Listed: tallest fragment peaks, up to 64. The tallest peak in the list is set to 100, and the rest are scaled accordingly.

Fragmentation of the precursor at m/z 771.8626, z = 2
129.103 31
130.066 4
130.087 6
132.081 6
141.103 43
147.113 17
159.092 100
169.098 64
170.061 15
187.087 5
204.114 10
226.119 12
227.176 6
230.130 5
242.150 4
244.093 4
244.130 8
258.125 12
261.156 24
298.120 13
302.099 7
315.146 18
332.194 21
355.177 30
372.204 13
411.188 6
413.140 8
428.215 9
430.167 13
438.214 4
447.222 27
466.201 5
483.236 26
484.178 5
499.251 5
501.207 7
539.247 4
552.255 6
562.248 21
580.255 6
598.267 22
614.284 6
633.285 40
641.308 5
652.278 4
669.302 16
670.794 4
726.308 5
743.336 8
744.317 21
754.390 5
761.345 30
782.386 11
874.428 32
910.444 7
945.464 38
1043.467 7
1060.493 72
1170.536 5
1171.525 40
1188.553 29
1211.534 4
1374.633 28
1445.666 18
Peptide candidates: {"PAWQDALQADDANK": "near certain"}
Modified residues: none; Molecular formula: C66H99N19O24; Precursor mass error: -0.3 ppm; Bonds covered: 13 of 13; From protein: Phosphoribosylformylglycinamidine synthase subunit PurL (purL, A0ABY3Z3V4); Precursor neutral mass: 1541.711 Da; Order not shown by the fragments: none
Peak labels: y1-H2O at 129.103 | y1-NH3 at 130.087 | a2 at 141.103 | y1 at 147.113 | Imm-W at 159.092 | b2 at 169.098 | internal-AW-CO at 230.130 | internal-LQ at 242.150 | internal-QD at 244.093 | y2-NH3 at 244.130 | internal-AW at 258.125 | y2 at 261.156 | internal-ADD at 302.099 | internal-WQ at 315.146 | y3 at 332.194 | b3 at 355.177 | internal-QDAL at 428.215 | y4 at 447.222 | b4 at 483.236 | y5 at 562.248 | b5-H2O at 580.255 | b5 at 598.267 | y6 at 633.285 | a6 at 641.308 | b6-NH3 at 652.278 | b6 at 669.302 | y7-H2O at 743.336 | y7-NH3 at 744.317 | a7 at 754.390 | y7 at 761.345 | b7 at 782.386 | y8 at 874.428 | b8 at 910.444 | y9 at 945.464 | y10-NH3 at 1043.467 | y10 at 1060.493 | y11-H2O at 1170.536 | y11-NH3 at 1171.525 | y11 at 1188.553 | b11 at 1211.534 | y12 at 1374.633 | y13 at 1445.666

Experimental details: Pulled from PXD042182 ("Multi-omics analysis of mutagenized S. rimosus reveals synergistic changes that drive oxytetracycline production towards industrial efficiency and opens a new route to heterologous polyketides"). The sample was obtained from Streptomyces rimosus subsp. rimosus. Sample conditions: material: cells. The proteins underwent trypsin digestion. Spectra were acquired on Q Exactive HF. Fragment peaks have been charge-reduced to 1+ wherever their charge could be determined.